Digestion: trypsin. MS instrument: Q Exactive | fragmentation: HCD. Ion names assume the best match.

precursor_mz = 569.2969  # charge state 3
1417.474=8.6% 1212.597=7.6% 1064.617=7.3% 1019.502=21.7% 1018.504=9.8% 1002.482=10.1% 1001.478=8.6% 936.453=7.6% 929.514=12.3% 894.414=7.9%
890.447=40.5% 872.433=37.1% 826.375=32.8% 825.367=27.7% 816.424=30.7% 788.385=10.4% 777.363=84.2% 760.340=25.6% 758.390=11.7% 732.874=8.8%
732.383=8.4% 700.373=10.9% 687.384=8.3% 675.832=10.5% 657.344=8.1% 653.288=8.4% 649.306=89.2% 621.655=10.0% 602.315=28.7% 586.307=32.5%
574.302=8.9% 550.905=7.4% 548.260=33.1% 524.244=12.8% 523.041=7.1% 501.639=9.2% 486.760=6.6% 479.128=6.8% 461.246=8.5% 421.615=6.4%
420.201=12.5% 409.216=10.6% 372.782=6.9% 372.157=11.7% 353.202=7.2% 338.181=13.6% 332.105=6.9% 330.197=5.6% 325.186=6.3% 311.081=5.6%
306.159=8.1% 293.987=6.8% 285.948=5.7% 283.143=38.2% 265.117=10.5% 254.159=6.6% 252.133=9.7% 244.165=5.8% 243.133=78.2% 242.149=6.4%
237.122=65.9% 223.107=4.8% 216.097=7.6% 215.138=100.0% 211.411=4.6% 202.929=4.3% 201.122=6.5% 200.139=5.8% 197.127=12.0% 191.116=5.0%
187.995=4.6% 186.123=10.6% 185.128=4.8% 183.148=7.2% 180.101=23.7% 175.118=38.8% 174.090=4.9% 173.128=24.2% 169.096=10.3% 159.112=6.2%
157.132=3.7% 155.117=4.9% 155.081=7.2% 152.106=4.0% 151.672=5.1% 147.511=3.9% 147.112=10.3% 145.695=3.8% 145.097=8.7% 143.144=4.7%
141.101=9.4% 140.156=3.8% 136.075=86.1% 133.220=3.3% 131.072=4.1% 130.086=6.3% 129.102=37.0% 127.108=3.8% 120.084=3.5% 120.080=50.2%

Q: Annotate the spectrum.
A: 215.138 a2 | 649.306 y5 | 777.363 y6 | 243.133 b2 | 890.447 y7 | 175.118 y1 | 872.433 y7-H2O | 548.260 y4 | 816.424 b6 | 602.315 y9(2+) | 760.340 y6-NH3 | 420.201 y3 | 929.514 b7 | 675.832 y10(2+) | 788.385 y12-NH3(2+) | 1002.482 y8-NH3 M+1 | 1018.504 y8 | 574.302 internal-LM[+15.9949]K[+57.0215]Q | 1001.478 y8-NH3 | 306.159 y2 | 242.149 internal-QI

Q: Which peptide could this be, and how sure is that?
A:
1. LELM[+15.9949]K[+57.0215]QIQTQNMR (prob. 90%)

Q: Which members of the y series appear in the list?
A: y1, y2, y3, y4, y5, y6, y7, y8, y9 and y10.